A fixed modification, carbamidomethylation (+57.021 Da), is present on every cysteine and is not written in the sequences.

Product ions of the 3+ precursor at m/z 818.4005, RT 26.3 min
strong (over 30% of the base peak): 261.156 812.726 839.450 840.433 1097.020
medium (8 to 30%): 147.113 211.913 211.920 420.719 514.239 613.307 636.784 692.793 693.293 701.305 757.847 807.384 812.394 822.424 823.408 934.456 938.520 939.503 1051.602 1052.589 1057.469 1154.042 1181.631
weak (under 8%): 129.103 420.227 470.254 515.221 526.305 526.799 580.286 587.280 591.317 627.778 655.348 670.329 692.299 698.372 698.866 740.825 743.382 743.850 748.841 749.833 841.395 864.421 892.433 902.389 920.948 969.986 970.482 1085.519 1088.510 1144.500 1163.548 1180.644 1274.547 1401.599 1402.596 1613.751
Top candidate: QRNDVGGGGSESQELVPRPGGN(deam)NK
Probability correct: 0.99
Other contenders: none in contention
Modifications: deamidation on N22 | Calculated monoisotopic mass: 2452.1691 Da | Explained intensity: 76% | Protein match: Smad nuclear-interacting protein 1 (SNIP1, Q8TAD8) | Location: 191-214 | Taxon: Homo sapiens | Residues whose order the peaks leave open: Q1-D4, S10-E11, P19-N22
What each peak is:
mz,ion
129.103,y1-H2O
147.113,y1
261.156,y2
420.719,y8++
470.254,y9++
514.239,b4
526.799,y10++
580.286,int. PRPGGN(deam)
587.280,y6
591.317,y11++
613.307,b5
627.778,b13-H2O++
636.784,b13++
655.348,y12++
670.329,b6
692.299,b14-H2O++
692.793,b14-NH3++
693.293,b14-NH3++ iso1
698.866,y13++
701.305,b14++
743.382,y7
748.841,b15-H2O++
757.847,b15++
807.384,b16++
812.394,p-H2O+++
812.726,p-NH3+++
823.408,y8-NH3
840.433,y8
841.395,b9
892.433,y18++
920.948,y19++
939.503,y9
970.482,y20++
1052.589,y10
1057.469,b11
1088.510,b22-NH3++
1097.020,b22++
1144.500,b12
1154.042,b23++
1181.631,y11
1401.599,b14
1402.596,b14 iso1
1613.751,b16

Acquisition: Sample from Homo sapiens. The sample: strain: U2OS; material: cells; extract: SUMO-modified peptides enriched; method: Q Exactive HF, fractionated; fraction: fraction 2. The protein sample was treated with trypsin for digestion. Frag. method: HCD.